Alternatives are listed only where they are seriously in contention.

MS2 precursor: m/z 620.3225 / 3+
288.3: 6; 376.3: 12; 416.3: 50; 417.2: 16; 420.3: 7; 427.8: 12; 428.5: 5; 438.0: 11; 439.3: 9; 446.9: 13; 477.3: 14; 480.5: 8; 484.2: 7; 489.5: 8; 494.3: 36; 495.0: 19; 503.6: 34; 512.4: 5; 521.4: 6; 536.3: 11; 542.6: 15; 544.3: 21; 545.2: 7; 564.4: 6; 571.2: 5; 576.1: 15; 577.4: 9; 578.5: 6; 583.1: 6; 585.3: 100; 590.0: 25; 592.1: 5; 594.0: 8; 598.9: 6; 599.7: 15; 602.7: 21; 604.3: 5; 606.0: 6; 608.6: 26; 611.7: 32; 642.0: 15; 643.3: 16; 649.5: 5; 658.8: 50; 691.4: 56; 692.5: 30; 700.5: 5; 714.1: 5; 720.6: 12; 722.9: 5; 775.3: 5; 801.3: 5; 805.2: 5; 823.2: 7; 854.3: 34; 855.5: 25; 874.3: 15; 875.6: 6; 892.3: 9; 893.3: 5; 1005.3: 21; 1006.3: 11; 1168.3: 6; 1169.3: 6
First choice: (tmt)-M(ox)VTLDSIYFQPGSR
Match confidence: 99%
Modifications: a TMT 6/10/11-plex tag on the N-terminus and oxidation on M1; Molecular formula: C80[13C]4H132N19[15N]O25S; Precursor mass error: -2.2 ppm; Intensity explained: 48%; From protein: FRAS1-related extracellular matrix protein 2 (FREM2, Q5SZK8); Taxon: Homo sapiens; Residues the ladder does not order: M1-T3, L4-D5, P11-R14
What each peak is: 416.3 -> y4, 417.2 -> y4 iso1, 427.8 -> y7 2+, 446.9 -> b6 2+, 484.2 -> y8 2+, 494.3 -> b7-H2O 2+, 503.6 -> b7 2+, 544.3 -> y5, 545.2 -> y5 iso1, 585.3 -> y10 2+ or b8 2+, 642.0 -> y11 2+, 649.5 -> b9-H2O 2+, 658.8 -> b9 2+, 691.4 -> y6, 805.2 -> b5, 854.3 -> y7, 892.3 -> b6, 893.3 -> b6 iso1

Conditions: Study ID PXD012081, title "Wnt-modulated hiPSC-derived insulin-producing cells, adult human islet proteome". Taxon: Homo sapiens. The study tests whether modulating Wnt signalling (WNT3A, WNT4, WNT5A, WNT5B, WNT5A plus WNT5B, or the tankyrase inhibitor G007-LK) helps hiPSC-derived stage 7 insulin-producing cells mature toward adult human islets. Cells from three hiPSC lines at stages S6, S7 day 7, S7 day 14 and Wnt-modulated S7 cells, together with pooled adult human islets, were compared by TMT 11-plex global proteomics. Each LC-MS run is one basic-pH fraction of a multiplexed pool, so each run holds all conditions. Conditions of this sample: run type: fraction series; material: hiPSC-derived pancreatic endocrine cells and adult pancreatic islets (mixed in TMT pool); extract: basic pH reversed-phase peptide fraction. The peptides come from proteins digested with trypsin. Fragmentation was carried out by CID, with Orbitrap Fusion as the instrument. Fragment tolerance: 0.5 m/z.